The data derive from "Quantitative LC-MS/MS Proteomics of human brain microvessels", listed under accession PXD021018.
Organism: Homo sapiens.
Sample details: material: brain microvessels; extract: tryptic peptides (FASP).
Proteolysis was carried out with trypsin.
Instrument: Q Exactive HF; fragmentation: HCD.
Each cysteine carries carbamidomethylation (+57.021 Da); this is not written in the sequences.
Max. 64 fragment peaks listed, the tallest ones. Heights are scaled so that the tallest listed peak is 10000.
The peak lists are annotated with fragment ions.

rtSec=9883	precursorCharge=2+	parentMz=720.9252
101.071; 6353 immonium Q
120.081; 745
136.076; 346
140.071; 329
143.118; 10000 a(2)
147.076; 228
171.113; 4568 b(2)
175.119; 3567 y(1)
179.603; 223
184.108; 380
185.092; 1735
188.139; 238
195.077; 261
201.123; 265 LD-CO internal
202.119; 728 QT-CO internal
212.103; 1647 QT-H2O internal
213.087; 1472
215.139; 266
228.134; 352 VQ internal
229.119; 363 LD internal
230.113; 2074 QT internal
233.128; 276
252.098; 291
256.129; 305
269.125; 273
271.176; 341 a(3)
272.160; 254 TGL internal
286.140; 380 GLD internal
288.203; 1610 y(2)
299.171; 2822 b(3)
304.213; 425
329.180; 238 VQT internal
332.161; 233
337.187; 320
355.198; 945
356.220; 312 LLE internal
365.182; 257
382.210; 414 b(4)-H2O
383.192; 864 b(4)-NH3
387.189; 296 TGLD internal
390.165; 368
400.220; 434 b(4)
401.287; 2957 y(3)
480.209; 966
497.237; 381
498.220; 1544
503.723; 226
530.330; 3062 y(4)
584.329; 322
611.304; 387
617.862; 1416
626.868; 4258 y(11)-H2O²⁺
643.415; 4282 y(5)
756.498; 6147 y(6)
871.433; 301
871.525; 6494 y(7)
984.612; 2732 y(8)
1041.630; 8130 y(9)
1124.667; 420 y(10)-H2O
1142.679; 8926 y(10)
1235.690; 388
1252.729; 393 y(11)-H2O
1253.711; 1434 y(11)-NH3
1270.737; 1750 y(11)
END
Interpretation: AVQTGLDLLEILR (confidence 0.99)
Modified residues: none; Elemental formula: C64H113N17O20; Theoretical neutral mass: 1439.8348 Da; Error: +0.7 ppm; Intensity explained: 85%; Bond coverage: 11 of 12; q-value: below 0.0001; Protein: 2',3'-cyclic-nucleotide 3'-phosphodiesterase (CNP, P09543); Position in protein: 341-353; Peptide ends: one end was not made by the enzyme; Residues the ladder does not order: A1-V2